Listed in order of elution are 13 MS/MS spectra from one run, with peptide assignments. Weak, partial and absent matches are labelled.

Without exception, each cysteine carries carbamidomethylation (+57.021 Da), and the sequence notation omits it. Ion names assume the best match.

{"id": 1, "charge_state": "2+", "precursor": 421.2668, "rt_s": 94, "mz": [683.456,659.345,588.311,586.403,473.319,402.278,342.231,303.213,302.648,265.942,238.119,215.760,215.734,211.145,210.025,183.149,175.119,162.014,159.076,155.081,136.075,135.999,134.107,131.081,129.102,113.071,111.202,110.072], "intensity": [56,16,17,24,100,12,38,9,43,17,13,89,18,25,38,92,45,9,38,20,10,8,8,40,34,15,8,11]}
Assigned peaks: y1 +R at 175.119 | y2 +K at 303.213 | y3 +V at 402.278 | y4 +A at 473.319 | y5 +I at 586.403 | y6 +P at 683.456 | y6^2 at 342.231 | b2 +GT at 159.076 | b3-18 at 238.119 | a2 at 131.081 | int PI-28 at 183.149 | int PI at 211.145
Sequence: GTPIAVKR 0.99

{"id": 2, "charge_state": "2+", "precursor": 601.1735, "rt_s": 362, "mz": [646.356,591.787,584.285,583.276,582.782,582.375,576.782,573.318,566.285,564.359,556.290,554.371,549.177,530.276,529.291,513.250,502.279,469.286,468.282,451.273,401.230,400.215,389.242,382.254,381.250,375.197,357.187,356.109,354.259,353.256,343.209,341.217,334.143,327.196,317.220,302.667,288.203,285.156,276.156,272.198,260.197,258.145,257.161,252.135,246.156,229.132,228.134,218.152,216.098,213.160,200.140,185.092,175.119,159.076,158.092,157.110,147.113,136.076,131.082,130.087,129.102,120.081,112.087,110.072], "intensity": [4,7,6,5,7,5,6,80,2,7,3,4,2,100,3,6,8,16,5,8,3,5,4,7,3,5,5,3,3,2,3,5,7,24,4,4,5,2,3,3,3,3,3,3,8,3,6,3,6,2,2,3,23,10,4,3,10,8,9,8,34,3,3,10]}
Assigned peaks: nothing assigned
Sequence: no peptide assigned

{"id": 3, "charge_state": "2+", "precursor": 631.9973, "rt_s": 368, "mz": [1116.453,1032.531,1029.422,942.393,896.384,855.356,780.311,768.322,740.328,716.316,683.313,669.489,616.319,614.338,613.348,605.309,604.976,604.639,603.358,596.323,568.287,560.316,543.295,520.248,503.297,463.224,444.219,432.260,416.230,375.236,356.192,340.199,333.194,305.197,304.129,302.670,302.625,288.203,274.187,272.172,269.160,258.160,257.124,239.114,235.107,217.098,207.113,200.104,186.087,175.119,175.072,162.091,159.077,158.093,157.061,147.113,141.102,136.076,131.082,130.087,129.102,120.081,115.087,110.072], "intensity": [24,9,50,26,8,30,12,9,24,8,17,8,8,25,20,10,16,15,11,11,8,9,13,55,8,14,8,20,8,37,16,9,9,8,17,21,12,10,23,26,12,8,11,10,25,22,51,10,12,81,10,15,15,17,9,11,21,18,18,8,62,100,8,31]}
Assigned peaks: nothing assigned
Sequence: unknown

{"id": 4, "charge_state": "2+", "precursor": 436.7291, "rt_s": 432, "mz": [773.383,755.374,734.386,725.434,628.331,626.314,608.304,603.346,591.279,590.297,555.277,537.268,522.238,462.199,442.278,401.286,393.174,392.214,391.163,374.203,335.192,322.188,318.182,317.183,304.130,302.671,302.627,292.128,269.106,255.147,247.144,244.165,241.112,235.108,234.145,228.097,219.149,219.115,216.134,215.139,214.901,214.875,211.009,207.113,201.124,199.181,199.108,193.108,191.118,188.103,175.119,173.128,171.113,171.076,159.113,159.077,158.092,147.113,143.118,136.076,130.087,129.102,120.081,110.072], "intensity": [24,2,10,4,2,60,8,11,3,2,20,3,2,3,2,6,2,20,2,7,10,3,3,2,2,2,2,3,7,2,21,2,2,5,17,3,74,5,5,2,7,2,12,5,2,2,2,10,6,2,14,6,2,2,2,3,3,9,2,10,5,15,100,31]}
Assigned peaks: y1 +K at 147.113 | y2 +S at 234.145 | y3 +T at 335.192 | y4 +G at 392.214 | y5 +Y at 555.277 | y6 +A at 626.314 | y7 +F at 773.383 | b2 +VF at 247.144 | b3 +A at 318.182 | y1-18 at 129.102 | y1-17 at 130.087 | y2-18 at 216.134 | y3-18 at 317.183 | y4-18 at 374.203 | y5-18 at 537.268 | y6-18 at 608.304 | y7-18 at 755.374 | a2 at 219.149 | int GT at 159.077 | int FA-28 at 191.118 | int AY-28 at 207.113 | int FA at 219.115 | int AY at 235.108 | int AYG at 292.128 | int AYGT at 393.174 | Imm-F at 120.081 | Imm-Y at 136.076
Sequence: VFAYGTSK 0.99

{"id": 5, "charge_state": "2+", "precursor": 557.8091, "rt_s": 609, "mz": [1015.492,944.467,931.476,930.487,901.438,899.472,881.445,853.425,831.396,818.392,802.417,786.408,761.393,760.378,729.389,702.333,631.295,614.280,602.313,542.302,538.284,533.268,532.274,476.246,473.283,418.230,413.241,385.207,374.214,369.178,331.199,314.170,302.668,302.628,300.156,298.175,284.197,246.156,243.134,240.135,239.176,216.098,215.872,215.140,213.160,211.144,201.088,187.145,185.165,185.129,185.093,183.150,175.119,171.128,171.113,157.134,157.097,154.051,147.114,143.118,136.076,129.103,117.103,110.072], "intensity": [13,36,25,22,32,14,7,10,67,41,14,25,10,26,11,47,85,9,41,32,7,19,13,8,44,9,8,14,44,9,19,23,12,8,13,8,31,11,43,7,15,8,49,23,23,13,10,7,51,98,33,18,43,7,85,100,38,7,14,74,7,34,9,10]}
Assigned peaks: nothing assigned
Sequence: unassigned

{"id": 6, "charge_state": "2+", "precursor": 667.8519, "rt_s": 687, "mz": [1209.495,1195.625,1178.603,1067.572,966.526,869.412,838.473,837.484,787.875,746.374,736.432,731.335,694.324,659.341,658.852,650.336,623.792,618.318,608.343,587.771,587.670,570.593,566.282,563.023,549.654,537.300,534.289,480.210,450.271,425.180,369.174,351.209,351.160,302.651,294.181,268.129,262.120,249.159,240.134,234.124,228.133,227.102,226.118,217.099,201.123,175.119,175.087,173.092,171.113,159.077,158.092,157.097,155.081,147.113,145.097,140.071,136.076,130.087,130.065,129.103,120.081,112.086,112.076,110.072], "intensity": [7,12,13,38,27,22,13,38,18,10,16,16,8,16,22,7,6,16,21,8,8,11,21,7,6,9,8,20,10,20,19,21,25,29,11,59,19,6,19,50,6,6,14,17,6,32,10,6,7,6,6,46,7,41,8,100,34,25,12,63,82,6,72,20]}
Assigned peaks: nothing assigned
Sequence: no peptide assigned

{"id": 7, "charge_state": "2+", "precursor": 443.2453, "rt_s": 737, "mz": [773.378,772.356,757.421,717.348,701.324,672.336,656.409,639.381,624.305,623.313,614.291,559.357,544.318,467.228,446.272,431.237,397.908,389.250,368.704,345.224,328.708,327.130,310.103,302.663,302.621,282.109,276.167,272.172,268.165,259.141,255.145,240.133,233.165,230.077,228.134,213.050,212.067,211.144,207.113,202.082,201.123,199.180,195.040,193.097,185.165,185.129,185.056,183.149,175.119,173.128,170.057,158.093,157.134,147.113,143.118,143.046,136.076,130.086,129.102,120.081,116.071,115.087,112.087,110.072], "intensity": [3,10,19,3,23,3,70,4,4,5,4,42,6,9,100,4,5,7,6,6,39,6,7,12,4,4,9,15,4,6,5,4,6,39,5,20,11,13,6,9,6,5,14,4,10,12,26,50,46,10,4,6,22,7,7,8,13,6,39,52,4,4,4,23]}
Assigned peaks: y1 +K at 147.113 | y3 +LW at 446.272 | y4 +L at 559.357 | y5 +P at 656.409 | y5^2 at 328.708 | b2 +ND at 230.077 | b3 +P at 327.130 | y1-18 at 129.102 | y1-17 at 130.086 | y5-17 at 639.381 | b2-18 at 212.067 | b2-17 at 213.050 | b3-17 at 310.103 | a2 at 202.082
Sequence: NDPLLWK 0.45; or other 0.55

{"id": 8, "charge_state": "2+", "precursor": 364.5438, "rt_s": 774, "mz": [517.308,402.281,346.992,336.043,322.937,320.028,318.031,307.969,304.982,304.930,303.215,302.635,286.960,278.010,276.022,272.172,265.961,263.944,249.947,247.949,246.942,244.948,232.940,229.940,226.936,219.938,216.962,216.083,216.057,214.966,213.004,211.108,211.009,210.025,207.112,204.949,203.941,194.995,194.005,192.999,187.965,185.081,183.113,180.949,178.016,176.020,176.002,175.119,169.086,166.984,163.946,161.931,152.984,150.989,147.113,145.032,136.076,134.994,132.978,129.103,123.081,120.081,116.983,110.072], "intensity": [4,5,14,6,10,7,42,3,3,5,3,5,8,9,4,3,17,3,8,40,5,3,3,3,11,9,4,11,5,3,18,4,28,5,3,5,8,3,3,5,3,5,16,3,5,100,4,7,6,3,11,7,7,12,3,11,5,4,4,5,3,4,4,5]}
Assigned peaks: nothing assigned
Sequence: not identified

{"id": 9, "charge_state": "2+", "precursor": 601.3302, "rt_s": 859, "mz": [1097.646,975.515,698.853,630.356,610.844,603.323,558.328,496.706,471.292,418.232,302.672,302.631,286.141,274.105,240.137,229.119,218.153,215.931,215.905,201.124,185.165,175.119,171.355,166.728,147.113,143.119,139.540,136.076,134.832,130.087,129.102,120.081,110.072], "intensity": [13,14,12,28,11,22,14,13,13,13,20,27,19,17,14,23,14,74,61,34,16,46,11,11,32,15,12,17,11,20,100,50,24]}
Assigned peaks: nothing assigned
Sequence: no confident match

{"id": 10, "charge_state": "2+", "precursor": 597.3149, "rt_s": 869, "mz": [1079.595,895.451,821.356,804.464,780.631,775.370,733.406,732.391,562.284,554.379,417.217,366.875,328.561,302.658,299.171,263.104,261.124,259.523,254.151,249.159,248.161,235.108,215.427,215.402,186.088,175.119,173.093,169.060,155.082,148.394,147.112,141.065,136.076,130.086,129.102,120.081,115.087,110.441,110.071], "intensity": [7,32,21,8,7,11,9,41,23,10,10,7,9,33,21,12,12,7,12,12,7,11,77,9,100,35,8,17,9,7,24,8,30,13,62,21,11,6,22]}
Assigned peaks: y1 +K at 147.112 | y2 +T at 248.161 | y5 +GEQ at 562.284 | y7 +GL at 732.391 | y8 +Y at 895.451 | b2 +AN at 186.088 | b3 +L at 299.171 | y1-18 at 129.102 | y1-17 at 130.086 | b2-17 at 169.060 | Imm-Y at 136.076
Sequence: ANLYGLGEQTK 0.95

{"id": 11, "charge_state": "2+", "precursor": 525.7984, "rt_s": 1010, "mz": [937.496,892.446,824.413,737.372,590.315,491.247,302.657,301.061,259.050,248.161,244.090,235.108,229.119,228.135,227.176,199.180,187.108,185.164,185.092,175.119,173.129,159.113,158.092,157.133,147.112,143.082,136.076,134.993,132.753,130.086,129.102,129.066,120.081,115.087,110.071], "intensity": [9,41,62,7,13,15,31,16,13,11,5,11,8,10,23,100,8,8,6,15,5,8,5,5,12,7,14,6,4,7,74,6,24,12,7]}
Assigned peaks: y1 +K at 147.112 | y2 +T at 248.161 | y4 +NE at 491.247 | y5 +V at 590.315 | y6 +F at 737.372 | y7 +S at 824.413 | y8 +I at 937.496 | b2 +II at 227.176 | y1-18 at 129.102 | y1-17 at 130.086 | a2 at 199.180 | int SF at 235.108 | int NE at 244.090 | Imm-F at 120.081
Sequence: IISFVNETK 0.99

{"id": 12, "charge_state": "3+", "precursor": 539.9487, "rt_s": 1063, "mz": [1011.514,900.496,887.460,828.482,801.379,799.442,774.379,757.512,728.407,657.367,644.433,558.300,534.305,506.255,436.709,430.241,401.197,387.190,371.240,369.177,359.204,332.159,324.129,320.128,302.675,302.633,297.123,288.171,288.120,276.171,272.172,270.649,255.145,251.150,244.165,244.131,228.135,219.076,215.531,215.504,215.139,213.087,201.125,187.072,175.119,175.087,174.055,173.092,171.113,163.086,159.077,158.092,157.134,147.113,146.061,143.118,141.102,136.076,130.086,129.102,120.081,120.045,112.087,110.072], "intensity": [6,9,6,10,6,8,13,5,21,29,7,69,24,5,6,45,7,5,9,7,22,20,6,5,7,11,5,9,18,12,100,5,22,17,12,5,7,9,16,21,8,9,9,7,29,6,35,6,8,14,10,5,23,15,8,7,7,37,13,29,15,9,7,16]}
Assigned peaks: nothing assigned
Sequence: none found

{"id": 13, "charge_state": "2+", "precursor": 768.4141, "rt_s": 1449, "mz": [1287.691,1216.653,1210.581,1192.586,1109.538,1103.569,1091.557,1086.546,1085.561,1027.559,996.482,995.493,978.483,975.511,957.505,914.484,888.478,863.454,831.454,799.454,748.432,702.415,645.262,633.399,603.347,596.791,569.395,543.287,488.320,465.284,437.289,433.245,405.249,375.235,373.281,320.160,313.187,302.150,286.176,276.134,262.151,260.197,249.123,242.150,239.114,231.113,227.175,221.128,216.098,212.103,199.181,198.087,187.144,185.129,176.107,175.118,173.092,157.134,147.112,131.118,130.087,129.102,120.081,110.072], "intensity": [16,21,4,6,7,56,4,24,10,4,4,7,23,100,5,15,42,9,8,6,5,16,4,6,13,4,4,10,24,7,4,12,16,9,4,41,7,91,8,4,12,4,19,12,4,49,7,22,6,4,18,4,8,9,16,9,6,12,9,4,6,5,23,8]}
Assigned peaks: nothing assigned
Sequence: no confident match

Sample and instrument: The sample derives from Brachypodium distachyon. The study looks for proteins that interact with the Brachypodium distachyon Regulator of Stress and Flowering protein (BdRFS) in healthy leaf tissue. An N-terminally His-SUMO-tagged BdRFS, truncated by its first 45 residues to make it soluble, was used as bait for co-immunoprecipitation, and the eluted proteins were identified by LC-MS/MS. Experimental condition: material: leaf; health: healthy; extract: co-immunoprecipitation eluate, in-gel trypsin digest. Enzyme used for proteolysis: trypsin. Fragmentation: HCD; instrument: Q Exactive HF.